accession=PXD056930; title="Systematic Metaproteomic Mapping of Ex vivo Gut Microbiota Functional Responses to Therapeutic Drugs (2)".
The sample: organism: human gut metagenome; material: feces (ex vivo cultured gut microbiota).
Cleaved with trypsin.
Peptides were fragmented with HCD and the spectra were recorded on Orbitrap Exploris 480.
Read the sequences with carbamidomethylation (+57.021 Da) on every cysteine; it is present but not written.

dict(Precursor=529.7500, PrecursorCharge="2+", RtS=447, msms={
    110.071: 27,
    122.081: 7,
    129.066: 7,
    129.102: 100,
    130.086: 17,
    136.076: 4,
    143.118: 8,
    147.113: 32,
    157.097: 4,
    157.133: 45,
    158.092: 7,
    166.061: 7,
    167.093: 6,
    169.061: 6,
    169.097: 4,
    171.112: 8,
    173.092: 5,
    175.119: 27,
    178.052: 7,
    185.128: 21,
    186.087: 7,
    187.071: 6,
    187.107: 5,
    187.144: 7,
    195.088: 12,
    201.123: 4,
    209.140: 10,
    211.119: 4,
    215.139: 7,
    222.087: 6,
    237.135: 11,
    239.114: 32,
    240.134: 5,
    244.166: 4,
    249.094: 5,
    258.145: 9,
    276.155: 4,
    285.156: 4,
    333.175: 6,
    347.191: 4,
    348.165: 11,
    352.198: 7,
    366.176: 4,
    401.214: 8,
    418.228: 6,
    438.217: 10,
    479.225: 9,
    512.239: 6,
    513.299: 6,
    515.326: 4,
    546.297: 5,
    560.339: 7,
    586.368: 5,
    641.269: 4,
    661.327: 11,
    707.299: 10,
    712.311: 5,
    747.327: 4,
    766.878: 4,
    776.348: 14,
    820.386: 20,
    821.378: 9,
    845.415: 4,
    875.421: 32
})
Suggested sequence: THLCEAAEK
Assignment confidence: very high, 99%
Formula: C43H71N13O16S | Monoisotopic mass: 1057.4862 Da | Precursor mass error: -0.8 ppm | Matched intensity: 41% | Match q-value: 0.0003 | Residues whose order the peaks leave open: C4-E5
Labelled peaks: 147.113: y1, 276.155: y2, 347.191: y3, 418.228: y4, 707.299: y6, 820.386: y7, 479.225: y8^2, 239.114: b2, 352.198: b3, 641.269: b5, 712.311: b6, 129.102: y1-18, 130.086: y1-17, 258.145: y2-18, 211.119: a2, 110.071: immonium H